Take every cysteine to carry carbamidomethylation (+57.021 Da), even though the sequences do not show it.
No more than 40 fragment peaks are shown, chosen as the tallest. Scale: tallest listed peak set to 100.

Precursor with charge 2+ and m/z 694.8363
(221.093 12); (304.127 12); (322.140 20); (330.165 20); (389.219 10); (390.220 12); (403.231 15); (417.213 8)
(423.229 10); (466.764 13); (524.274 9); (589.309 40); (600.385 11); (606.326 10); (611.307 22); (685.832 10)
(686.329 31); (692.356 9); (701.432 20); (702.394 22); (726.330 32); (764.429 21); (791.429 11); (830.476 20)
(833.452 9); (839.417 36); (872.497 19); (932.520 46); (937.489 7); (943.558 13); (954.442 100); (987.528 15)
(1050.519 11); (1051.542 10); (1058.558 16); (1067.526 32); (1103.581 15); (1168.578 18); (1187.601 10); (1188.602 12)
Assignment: GYTIDIDSTFEK, probability 99%
Modified residues: none | Observed mass: 1387.658 Da | Order taken from the database: G1-Y2, F10-K12
Labelled peaks: 954.442 y8, 839.417 y7, 1067.526 y9, 726.330 y6, 686.329 p-NH3^2+, 611.307 y5, 322.140 b3, 330.165 int TID, 1168.578 y10, 221.093 b2, 304.127 b3-H2O, 1050.519 y9-NH3, 685.832 p-H2O^2+, 423.229 y3, 524.274 y4, 417.213 b4-H2O

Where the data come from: Organism(s): Adineta vaga. Experimental condition: material: whole animal soluble protein extract. Proteolysis: trypsin. These spectra were measured on timsTOF Pro.